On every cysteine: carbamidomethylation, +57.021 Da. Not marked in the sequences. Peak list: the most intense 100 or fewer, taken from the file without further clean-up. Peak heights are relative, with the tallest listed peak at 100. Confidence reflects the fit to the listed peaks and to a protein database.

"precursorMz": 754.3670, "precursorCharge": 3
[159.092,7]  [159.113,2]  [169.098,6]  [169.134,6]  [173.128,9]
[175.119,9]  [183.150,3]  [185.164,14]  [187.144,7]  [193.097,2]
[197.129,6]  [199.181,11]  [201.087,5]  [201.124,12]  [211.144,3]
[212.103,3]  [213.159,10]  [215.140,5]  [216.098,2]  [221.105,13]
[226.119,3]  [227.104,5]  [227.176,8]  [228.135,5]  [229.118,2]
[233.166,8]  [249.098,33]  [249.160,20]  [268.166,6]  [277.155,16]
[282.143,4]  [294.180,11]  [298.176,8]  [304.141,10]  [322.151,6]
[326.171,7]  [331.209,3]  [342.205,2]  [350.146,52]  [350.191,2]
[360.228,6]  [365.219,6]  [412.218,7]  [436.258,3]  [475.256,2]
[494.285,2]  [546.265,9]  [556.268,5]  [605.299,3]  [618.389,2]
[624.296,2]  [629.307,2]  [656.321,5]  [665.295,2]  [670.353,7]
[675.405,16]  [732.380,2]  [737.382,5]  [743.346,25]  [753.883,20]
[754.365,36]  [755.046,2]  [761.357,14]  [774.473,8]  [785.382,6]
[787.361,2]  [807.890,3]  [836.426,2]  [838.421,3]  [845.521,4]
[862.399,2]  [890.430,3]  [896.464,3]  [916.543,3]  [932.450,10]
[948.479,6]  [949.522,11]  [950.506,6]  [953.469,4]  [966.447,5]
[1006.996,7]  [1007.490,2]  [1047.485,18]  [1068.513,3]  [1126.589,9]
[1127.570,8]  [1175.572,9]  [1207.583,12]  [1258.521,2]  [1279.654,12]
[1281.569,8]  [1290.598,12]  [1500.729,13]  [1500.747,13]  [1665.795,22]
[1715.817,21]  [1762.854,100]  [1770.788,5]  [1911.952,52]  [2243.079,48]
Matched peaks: 294.18 -> y2 +FK, 365.22 -> y3 +A, 436.26 -> y4 +A, 670.35 -> y6 +YA, 785.38 -> y7 +D, 932.45 -> y8 +F, 1047.49 -> y9 +D, 1175.57 -> y10 +K, 1290.60 -> y11 +D, 1500.73 -> y13 +PL, 807.89 -> y14(2+) +N, 1715.82 -> y15 +T, 1911.95 -> y17 +PV, 1007.00 -> y18(2+) +T, 249.10 -> b2 +(pyro)-QH, 350.15 -> b3 +T, 546.27 -> b5 +PV, 761.36 -> b7 +TN, 277.16 -> y2-17, 629.31 -> b6-18, 743.35 -> b7-18, 953.47 -> b9-18, 1068.51 -> b10-18, 656.32 -> b12-18(2+), 787.36 -> b14-18(2+), 221.11 -> a2, 322.15 -> a3, 754.37 -> prec(3+), 298.18 -> internal-TPV, 326.17 -> internal-PLD, 412.22 -> internal-PVTN, 1007.49 -> y18(2+) M+1
Proposed sequence: (pyro)-QHTPVTNPLDKDFDYAAAFK (0.99)
Modified residues: cyclisation to pyroglutamate on the N-terminus; Chemical formula: C104H149N25O32; Monoisotopic mass: 2260.0800 Da; Precursor error: -0.4 ppm; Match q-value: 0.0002; Source protein: Catalase-peroxidase (katG, A0A8S8ZXI8); Taxon: Sordaria macrospora; Measured neutral mass: 2260.079 Da; Order not fixed by the main ion series: Q1-H2, P4-V5, P8-L9, Y15-A16, F19-K20

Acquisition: The sample was prepared from Sordaria macrospora. Sample conditions: material: mycelium; medium: biomalt maize medium (BMM), liquid; time: 3 days growth; extract: anti-TagRFP-T pulldown, in-gel tryptic digest. Digestion enzyme: trypsin. Spectrometer: Q Exactive HF. The software merged each recognised isotope cluster into one peak at charge 1.